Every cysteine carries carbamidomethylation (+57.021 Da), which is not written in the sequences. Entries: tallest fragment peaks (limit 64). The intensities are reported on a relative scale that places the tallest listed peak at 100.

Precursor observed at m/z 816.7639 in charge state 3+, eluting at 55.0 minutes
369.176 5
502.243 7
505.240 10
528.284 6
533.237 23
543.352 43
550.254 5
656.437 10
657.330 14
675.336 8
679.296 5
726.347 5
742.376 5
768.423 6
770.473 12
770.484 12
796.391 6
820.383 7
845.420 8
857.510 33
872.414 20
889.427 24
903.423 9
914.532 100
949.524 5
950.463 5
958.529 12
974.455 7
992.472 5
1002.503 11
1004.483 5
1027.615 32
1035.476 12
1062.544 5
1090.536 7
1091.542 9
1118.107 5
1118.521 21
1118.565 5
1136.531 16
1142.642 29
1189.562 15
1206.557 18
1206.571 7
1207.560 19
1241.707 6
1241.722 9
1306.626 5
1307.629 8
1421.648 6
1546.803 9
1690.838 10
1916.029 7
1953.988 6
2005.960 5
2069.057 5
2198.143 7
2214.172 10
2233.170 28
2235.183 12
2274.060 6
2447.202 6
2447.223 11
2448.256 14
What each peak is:
* 543.35 = y5
* 656.44 = y6
* 770.47 = y7
* 857.51 = y8
* 914.53 = y9
* 1027.62 = y10
* 1142.64 = y11
* 1241.71 = y12
* 1916.03 = y18
* 958.53 = y18++
* 2233.17 = y21
* 533.24 = b5
* 872.41 = b8
* 1035.48 = b9
* 1136.53 = b10
* 1207.56 = b11
* 1306.63 = b12
* 1421.65 = b13
* 949.52 = y18-H2O++
* 726.35 = b7-NH3
* 1118.52 = b10-H2O
* 1189.56 = b11-H2O
* 505.24 = a5
* 2448.26 = parent
* 528.28 = PGYPI internal
* 675.34 = PIEYTA internal
Peptide candidates:
  TNPGYPIEYTAVN[+0.9840]IGSNLPVTVK (99%)
Modified residues: deamidation on N13
Formula: C111H174N26O36
Calculated mass: 2447.2584 Da
Order not fixed by the main ion series: T1-N2, P3-Y5, P6-E8, P19-K23

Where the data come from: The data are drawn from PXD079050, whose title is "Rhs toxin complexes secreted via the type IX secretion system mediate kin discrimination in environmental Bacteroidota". The analysed material came from Chryseobacterium nematophagum. The peptides come from proteins digested with trypsin. Instrument | timsTOF HT.